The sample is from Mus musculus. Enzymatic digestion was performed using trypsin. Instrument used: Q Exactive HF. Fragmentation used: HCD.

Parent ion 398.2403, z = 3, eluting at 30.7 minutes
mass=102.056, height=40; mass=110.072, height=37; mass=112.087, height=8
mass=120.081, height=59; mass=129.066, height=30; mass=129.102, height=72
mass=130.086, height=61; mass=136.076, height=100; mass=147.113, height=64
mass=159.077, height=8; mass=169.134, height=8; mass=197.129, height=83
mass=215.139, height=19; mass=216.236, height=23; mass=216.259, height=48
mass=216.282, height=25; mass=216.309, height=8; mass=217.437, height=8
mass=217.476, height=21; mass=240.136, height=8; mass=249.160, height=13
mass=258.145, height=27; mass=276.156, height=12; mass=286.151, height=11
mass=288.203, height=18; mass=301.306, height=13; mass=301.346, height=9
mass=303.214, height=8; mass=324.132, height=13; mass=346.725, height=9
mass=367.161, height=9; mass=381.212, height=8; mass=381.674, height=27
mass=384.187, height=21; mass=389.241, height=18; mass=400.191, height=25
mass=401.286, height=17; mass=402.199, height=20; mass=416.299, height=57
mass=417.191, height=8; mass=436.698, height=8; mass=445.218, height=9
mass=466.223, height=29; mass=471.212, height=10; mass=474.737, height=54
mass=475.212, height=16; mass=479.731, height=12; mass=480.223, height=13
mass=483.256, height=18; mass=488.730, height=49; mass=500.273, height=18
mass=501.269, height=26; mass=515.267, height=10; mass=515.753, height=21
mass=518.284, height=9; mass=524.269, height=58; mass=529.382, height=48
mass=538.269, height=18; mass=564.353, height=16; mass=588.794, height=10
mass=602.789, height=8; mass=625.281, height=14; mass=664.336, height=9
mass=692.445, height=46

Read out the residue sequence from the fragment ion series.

Precursor record: m/z 398.2403 | charge 3+ | neutral mass 1191.699 Da.

y series, C-terminal end first, starting from the mass of water plus a proton (19.018):
y1 147.113: +128.095 = K
y2 303.214: +156.101 = R
y3 416.299: +113.085 = L/I
y4 529.382: +113.083 = L/I
y5 692.445: +163.063 = Y
From the last y ion up to MH+: 500.26 = an unassigned stretch

b ions read from the N-terminal end; the starting point is a proton (1.007):
b(n) 402.199: +401.192 = an unassigned stretch
b(n) 501.269: +99.070 = V
b(n) 664.336: +163.067 = Y

These singly charged ions give only part of the sequence: [401.192]VYLLRK. Any L could be I.

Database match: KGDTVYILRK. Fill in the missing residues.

KGDT weighs 401.191, for the gap of 401.192.
Total: 1191.698 Da calculated, 1191.699 Da from the precursor.

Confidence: very strong
Assignments:
| m/z | ion |
|---|---|
| 147.113 | y1 +K |
| 303.214 | y2 +R |
| 416.299 | y3 +L |
| 529.382 | y4 +I |
| 692.445 | y5 +Y |
| 346.725 | y5²⁺ |
| 402.199 | b4 |
| 501.269 | b5 +V |
| 664.336 | b6 +Y |
| 129.102 | y1-H2O |
| 130.086 | y1-NH3 |
| 384.187 | b4-H2O |
| 483.256 | b5-H2O |
| 112.087 | imm(R-NH3) |
| 136.076 | imm(Y) |